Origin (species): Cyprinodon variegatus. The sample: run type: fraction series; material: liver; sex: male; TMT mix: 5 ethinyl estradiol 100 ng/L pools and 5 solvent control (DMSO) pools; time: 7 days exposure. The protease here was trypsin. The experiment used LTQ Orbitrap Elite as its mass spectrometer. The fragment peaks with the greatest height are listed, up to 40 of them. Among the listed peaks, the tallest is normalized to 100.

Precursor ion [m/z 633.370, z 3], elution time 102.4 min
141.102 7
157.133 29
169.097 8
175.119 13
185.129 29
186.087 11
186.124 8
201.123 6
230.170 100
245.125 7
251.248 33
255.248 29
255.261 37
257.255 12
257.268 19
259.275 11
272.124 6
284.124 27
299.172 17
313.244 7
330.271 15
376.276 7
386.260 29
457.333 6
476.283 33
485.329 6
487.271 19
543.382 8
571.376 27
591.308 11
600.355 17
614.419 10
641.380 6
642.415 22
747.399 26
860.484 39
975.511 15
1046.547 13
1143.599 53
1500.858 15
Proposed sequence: IANVK[TMT6plex]PADLGVDLTSR
How sure: secure
Modified residues: a TMT 6/10/11-plex tag on K5
Calculated monoisotopic mass: 1897.0836 Da
Matched intensity: 62%
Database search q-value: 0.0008
Protein's organism: Cyprinodon variegatus
Assignments: y1 (175.119), y4 (476.283), y5 (591.308), y7 (747.399), y8 (860.484), y9 (975.511), y10 (1046.547), y11 (1143.599), y12 (1500.858), b2 (185.129), b3 (299.172), y2-17 (245.125), a2 (157.133), int(GVD) (272.124), int(PAD) (284.124), int(NVK[TMT6plex]) (571.376), int(K[TMT6plex]PAD) (641.380), int(ANVK[TMT6plex]) (642.415), tag ion (230.170)